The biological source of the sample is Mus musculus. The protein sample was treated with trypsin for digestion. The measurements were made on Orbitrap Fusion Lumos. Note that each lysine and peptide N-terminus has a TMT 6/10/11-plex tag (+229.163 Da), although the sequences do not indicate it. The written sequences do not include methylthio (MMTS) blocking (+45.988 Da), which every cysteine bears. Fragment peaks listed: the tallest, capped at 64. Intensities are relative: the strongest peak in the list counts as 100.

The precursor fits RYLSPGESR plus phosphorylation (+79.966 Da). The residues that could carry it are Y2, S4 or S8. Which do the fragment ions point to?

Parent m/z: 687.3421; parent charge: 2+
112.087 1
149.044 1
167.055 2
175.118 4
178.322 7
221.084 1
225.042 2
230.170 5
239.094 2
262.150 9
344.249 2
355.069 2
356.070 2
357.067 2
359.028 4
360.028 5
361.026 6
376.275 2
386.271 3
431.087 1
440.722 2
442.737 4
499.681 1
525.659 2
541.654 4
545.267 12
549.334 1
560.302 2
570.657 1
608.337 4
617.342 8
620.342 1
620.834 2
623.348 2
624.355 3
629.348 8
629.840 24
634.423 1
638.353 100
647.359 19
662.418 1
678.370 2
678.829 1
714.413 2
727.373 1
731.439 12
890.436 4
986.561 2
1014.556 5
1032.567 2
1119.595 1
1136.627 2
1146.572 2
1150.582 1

Result: site S4, RYLS[Phospho]PGESR. What is seen for b2 at 549.334 and b3 at 662.418 fits S4 and does not fit Y2. The signal assigned to y2 at 262.150 and y5 at 545.267 is compatible with S4 and not with S8.

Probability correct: 0.99
Identified fragments: R-NH3 immonium = 112.087, y1 = 175.118, tag ion = 230.170, y2 = 262.150, b1 = 386.271, y5 = 545.267, b2 = 549.334, a3 = 634.423, prec-H3PO4++ = 638.353, b3 = 662.418, prec-NH3++ = 678.829, y7-H3PO4 = 727.373, b4-H3PO4 = 731.439, y8-H3PO4 = 890.436, b7-H3PO4 = 1014.556